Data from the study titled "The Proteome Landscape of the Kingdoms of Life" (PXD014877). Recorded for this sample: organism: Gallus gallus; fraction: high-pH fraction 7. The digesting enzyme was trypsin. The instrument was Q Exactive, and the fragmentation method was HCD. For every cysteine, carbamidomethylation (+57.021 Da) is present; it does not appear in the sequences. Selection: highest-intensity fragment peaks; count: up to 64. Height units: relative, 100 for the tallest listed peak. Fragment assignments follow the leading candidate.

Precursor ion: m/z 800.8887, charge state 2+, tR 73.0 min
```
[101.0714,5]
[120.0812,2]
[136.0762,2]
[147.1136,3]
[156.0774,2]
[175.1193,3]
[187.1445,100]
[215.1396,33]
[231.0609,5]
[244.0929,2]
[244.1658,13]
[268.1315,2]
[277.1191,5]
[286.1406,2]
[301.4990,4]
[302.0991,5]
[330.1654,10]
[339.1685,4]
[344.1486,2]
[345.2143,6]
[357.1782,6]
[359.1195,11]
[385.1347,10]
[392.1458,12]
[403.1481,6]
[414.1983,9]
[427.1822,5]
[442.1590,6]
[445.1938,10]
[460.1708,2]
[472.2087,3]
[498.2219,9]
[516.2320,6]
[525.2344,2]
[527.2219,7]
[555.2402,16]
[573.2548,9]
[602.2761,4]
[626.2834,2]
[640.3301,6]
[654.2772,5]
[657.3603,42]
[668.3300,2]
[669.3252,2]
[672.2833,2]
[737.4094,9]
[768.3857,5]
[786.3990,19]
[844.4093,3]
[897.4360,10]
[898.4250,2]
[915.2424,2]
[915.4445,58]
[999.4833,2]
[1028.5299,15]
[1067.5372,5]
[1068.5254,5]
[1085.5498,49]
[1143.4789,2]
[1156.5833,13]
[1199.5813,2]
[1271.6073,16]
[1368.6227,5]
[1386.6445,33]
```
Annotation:
ion	m/z
y1	147.1136
a2	187.1445
b2	215.1396
internal DD	231.0609
internal DAG	244.0929
y2	244.1658
internal DDA	302.0991
b3	330.1654
internal IDD	344.1486
y3	345.2143
internal DAGI	357.1782
internal DDAG	359.1195
internal PTNT	414.1983
b4-18	427.1822
b4	445.1938
b5-18	498.2219
b5	516.2320
b6-18	555.2402
b6	573.2548
y6-17	640.3301
y6	657.3603
b7-18	668.3300
y7-18	768.3857
y7	786.3990
y8-18	897.4360
y8-17	898.4250
y8	915.4445
y9	1028.5299
y10-18	1067.5372
y10-17	1068.5254
y10	1085.5498
y11	1156.5833
y12	1271.6073
y13-18	1368.6227
y13	1386.6445
Likeliest peptide: TIDDAGIEEPTNTPK, very high, 99%
PTMs: none; Precursor mass error: +0.0 ppm; Explained intensity: 83%; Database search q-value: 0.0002; Source protein: E3 ubiquitin-protein ligase UHRF (UHRF2, A0A8V0YPN2); Residues: 677-691; Taxon: Gallus gallus; Neutral mass: 1599.763 Da